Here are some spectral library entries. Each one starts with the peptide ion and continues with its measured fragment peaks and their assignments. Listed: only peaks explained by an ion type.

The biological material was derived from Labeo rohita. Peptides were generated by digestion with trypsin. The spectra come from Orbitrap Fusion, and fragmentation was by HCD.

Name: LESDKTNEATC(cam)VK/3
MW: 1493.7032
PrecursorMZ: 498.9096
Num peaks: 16
102.0541 34 imm(E)
129.1011 100 y(1)-H2O
130.0854 17 y(1)-NH3
133.0418 10 imm(C(cam))
147.1115 28 y(1)
215.1375 65 a(2)
243.1319 35 b(2)
246.1809 13 y(2)
507.2556 14 y(4)
525.7599 14 y(9)^2
578.2903 25 y(5)
617.7853 16 y(11)-H2O^2
626.7919 39 y(11)^2
682.2999 15 y(12)-H2O^2
821.3687 12 y(7)
922.4218 32 y(8)
Conf.: 99%